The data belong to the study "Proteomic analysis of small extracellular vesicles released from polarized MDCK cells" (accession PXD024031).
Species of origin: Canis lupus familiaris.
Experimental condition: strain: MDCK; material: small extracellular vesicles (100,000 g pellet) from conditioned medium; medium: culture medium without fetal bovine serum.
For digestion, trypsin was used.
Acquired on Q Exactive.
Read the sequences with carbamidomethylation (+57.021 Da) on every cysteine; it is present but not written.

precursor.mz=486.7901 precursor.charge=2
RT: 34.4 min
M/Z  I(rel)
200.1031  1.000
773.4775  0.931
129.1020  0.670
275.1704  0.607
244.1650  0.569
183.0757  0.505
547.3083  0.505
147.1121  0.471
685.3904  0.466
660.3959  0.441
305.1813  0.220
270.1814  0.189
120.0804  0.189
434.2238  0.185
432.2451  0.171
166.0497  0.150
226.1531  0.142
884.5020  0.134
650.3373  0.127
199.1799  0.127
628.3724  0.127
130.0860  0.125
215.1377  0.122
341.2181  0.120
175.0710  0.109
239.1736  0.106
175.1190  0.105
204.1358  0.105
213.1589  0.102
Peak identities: 129.1020 is y1-H2O; 130.0860 is y1-NH3; 147.1121 is y1; 183.0757 is b2-NH3; 200.1031 is b2; 305.1813 is y3; 434.2238 is y4; 547.3083 is y5; 660.3959 is y6; 773.4775 is y7; 884.5020 is y8-NH3
Likeliest peptide: AQLLLESAK
Confidence: 0.99
PTMs: none; Chemical formula: C43H77N11O14; Theoretical neutral mass: 971.5651 Da; Measured neutral mass: 971.566 Da; Residues the ladder does not order: A1-Q2, S7-A8